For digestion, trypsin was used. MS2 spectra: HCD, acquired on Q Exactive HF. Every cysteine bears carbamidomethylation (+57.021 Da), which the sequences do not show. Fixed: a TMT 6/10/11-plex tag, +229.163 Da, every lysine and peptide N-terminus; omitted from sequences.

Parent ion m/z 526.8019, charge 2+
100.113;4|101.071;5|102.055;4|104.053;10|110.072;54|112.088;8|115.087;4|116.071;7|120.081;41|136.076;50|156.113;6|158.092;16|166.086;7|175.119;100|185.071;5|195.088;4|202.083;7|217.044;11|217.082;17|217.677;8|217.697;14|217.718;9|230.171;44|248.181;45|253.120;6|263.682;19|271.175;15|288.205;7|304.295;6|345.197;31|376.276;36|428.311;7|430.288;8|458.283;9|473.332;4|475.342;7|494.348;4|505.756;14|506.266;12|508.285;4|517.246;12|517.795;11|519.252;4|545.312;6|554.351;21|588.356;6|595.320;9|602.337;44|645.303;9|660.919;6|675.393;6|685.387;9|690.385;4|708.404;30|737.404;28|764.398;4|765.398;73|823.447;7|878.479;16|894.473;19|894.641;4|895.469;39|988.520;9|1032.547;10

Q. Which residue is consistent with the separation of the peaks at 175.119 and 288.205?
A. A gap of 113.086 fits leucine or isoleucine (L/I), residue mass 113.084.

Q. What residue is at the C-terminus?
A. That is arginine (R).

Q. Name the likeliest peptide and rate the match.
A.
- DLSGYIR, 99%

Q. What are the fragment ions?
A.
* 175.119 = y1
* 288.205 = y2
* 508.285 = y4
* 595.320 = y5
* 708.404 = y6
* 345.197 = b1
* 458.283 = b2
* 545.312 = b3
* 602.337 = b4
* 765.398 = b5
* 878.479 = b6
* 158.092 = y1-NH3
* 271.175 = y2-NH3
* 430.288 = a2
* 737.404 = a5
* 517.795 = prec-H2O++
* 112.088 = Imm-R-NH3
* 136.076 = Imm-Y
* 230.171 = intact tag

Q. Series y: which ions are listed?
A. y1, y2, y4, y5 and y6.